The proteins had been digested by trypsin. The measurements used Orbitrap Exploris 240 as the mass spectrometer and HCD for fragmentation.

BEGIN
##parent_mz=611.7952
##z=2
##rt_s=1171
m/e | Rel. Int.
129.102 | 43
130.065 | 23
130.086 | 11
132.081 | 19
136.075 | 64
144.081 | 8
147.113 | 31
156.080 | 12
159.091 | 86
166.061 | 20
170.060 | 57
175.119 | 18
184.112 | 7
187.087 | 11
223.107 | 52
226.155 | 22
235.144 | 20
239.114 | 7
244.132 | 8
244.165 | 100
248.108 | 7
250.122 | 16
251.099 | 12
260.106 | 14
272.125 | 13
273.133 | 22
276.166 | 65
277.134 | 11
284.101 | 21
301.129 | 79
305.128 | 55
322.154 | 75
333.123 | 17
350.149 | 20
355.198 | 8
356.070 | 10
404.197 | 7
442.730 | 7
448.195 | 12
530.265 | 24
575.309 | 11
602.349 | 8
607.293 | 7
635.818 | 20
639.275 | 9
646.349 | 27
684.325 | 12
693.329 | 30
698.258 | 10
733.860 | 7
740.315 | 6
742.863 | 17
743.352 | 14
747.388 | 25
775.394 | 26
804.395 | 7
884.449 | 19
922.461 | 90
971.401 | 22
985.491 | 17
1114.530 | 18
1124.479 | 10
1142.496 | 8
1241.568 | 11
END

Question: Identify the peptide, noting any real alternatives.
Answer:
* YHFEALADTR, 0.99

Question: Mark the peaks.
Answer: 922.461 is y8; 301.129 is b2; 276.166 is y2; 136.075 is immonium Y; 646.349 is y6; 775.394 is y7; 530.265 is y9²⁺; 273.133 is a2; 175.119 is y1; 743.352 is b6-H2O; 448.195 is b3; 575.309 is y5

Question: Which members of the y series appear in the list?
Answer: y1, y2, y5, y6, y7, y8 and y9.